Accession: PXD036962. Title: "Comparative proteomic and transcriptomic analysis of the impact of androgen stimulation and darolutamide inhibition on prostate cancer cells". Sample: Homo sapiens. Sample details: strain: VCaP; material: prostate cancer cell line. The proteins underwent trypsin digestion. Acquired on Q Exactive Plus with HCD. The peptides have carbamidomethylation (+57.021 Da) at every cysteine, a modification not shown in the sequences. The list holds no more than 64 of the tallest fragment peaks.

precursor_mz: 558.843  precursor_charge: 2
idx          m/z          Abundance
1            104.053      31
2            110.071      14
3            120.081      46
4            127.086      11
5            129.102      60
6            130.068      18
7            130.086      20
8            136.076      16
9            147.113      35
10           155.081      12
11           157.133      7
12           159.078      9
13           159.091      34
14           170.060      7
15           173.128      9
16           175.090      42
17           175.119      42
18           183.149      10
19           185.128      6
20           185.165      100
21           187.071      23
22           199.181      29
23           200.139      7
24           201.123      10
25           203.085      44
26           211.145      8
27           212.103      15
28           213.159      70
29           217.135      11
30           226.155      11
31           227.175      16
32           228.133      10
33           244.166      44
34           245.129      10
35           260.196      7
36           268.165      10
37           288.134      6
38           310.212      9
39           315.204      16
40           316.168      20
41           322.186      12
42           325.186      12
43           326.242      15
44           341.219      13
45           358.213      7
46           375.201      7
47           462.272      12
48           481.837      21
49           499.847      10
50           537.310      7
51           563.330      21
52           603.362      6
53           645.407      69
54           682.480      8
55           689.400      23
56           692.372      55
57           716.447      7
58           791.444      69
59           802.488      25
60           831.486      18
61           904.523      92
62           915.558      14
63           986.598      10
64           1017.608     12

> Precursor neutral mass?
The m/z less the proton mass (1.00728), all multiplied by 2, is 1115.671 Da.

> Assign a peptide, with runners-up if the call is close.
VLLVEQLFR
Match confidence: secure

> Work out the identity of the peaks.
185.165 a(2), 904.523 y(7), 213.159 b(2), 791.444 y(6), 692.372 y(5), 120.081 immonium F, 175.119 y(1), 563.330 y(4), 326.242 b(3), 322.186 y(2), 1017.608 y(8)

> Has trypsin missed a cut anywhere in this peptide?
There are none.

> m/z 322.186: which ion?
Peak at m/z 322.186, assigned y(2): the last 2 residues (FR), charge 1+.

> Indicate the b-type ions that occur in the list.
b2 and b3.

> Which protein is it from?
Interferon-induced helicase C domain-containing protein 1 (IFIH1, Q9BYX4), residues 366 to 374.